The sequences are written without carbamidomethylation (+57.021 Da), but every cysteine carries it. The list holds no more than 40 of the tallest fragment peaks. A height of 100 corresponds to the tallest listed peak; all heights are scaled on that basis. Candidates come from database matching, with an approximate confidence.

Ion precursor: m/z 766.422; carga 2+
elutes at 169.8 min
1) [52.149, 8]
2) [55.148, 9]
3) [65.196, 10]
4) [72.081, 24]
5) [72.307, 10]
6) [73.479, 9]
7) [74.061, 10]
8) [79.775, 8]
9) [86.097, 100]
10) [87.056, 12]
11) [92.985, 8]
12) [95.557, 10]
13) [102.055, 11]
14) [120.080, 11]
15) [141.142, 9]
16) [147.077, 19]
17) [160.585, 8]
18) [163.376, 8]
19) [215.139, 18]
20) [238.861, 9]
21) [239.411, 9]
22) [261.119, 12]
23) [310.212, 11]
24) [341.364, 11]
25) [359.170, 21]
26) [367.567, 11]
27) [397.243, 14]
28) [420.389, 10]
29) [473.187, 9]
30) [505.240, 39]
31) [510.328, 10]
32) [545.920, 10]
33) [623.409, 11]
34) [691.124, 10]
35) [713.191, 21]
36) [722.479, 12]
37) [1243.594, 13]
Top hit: LTLLSLVEGTPFNAG, 0.90
Formula: C70H114N16O22
Matched intensity: 59%
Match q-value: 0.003
Protein's organism: Cryptococcus neoformans
Precursor neutral mass: 1530.829 Da
Termini: one end was not made by the enzyme
Residues whose order the peaks leave open: L1-T2, L3-T10, P11-F12, A14-G15
Fragment ions: 147.077 -> y_2 | 261.119 -> y_3 | 505.240 -> y_5 | 215.139 -> b_2 | 310.212 -> b_3-H2O | 510.328 -> b_5-H2O | 623.409 -> b_6-H2O | 722.479 -> b_7-H2O | 359.170 -> internal PFN | 72.081 -> imm. V | 74.061 -> imm. T | 86.097 -> imm. L/I | 87.056 -> imm. N | 102.055 -> imm. E | 120.080 -> imm. F

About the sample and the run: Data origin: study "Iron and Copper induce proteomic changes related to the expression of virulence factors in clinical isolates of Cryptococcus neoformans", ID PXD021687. The sample comes from Cryptococcus neoformans VNI. Recorded for this sample: strain: clinical isolate 2807 (VNI); material: cytoplasmic protein extract of yeast cells; medium: minimal medium. Protease used: trypsin. The instrument used was Q Exactive HF.